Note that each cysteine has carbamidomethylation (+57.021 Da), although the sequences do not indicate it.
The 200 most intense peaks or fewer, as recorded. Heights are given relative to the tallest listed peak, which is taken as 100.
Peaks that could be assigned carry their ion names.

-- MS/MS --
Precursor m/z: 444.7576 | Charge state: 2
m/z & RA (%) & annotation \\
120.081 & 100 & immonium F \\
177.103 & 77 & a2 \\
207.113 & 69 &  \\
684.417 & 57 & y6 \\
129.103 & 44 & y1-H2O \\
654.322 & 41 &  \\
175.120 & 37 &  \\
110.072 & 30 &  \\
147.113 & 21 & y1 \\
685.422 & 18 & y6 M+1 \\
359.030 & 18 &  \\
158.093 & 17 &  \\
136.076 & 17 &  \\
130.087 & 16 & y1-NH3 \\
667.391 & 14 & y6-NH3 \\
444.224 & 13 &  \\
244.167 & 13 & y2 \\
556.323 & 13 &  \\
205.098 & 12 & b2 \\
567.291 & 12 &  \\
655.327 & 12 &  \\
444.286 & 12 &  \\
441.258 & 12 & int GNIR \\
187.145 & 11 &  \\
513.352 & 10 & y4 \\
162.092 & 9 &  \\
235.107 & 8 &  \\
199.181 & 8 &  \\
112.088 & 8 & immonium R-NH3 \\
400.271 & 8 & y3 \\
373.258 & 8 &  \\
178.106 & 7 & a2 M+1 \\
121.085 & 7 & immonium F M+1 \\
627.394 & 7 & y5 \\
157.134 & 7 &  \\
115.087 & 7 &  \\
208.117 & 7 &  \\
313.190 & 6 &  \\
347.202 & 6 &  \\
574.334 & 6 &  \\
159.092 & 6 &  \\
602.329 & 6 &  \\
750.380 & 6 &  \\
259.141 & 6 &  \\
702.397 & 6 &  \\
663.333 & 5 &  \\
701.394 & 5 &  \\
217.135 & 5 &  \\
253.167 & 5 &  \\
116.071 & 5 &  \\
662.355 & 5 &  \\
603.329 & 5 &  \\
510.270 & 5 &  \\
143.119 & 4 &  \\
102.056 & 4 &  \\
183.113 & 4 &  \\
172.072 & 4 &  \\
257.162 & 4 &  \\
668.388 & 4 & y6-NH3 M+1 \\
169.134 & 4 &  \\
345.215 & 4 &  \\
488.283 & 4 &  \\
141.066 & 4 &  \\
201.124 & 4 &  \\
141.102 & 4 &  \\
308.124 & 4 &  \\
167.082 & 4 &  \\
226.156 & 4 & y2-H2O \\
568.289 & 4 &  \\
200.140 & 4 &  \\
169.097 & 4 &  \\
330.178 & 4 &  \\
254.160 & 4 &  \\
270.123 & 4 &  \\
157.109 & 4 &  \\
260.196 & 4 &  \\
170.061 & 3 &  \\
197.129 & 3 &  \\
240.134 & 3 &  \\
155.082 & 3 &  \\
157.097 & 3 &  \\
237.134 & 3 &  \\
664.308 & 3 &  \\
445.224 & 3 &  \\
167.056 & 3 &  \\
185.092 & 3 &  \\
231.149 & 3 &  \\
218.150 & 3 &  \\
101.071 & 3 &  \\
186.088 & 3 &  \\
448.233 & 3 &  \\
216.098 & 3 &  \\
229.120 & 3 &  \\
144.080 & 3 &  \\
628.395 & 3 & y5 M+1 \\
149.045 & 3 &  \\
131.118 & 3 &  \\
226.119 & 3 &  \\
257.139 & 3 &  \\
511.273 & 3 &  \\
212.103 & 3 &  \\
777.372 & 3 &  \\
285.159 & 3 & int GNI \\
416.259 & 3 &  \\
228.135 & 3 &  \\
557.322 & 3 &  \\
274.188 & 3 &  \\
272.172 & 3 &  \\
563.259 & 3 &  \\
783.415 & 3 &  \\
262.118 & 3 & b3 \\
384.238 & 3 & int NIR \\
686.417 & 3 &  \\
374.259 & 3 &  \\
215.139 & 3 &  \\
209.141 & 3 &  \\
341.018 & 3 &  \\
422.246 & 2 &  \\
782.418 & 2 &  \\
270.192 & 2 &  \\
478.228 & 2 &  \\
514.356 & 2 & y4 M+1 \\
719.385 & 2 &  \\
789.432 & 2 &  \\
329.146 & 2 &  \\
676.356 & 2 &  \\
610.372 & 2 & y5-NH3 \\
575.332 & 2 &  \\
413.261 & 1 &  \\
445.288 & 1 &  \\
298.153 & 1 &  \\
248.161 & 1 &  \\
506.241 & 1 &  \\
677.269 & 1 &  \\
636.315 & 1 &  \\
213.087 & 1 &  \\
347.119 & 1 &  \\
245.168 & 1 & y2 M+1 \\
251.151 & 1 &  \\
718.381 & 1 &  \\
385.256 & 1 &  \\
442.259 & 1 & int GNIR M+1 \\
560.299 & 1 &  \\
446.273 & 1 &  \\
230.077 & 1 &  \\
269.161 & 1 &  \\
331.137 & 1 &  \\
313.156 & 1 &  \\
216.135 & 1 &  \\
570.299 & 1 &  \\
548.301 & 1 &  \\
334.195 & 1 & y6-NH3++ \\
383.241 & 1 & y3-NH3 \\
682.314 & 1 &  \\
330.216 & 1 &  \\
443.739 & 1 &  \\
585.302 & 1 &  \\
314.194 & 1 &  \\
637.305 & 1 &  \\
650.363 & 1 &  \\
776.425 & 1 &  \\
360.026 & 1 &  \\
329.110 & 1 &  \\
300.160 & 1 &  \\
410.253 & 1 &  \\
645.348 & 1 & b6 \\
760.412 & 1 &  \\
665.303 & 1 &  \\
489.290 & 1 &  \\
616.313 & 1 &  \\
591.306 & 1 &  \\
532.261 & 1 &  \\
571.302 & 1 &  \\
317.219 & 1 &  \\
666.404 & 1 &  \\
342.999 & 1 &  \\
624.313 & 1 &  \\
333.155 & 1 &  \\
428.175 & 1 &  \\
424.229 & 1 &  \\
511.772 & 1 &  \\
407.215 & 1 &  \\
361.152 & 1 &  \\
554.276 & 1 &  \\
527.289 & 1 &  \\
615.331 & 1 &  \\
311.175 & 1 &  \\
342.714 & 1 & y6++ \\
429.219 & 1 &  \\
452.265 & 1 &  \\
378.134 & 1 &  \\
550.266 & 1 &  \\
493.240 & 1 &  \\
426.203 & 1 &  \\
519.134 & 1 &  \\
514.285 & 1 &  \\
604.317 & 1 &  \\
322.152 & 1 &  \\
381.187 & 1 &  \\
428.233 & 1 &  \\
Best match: GFGNIRPK (99%)
Elemental formula: C40H65N13O10; Precursor error: +3.3 ppm; Bond coverage: 6 of 7; Protein match: 2-oxoglutarate dehydrogenase, mitochondrial (tca-7, Q7SC30); Species: Neurospora crassa; Observed mass: 887.501 Da; Stretches of unproven order: G1-F2

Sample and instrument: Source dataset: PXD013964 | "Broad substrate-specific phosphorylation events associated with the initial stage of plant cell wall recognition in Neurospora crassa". Organism: Neurospora crassa. Experimental condition: strain: FGSC 2489; genotype: wild type; medium: Vogel's salts, pre-grown on 2% sucrose; treatment: cellobiose; dose: 0.5%; time: 2 minute. The peptides result from digestion with trypsin. The spectra were recorded on Q Exactive.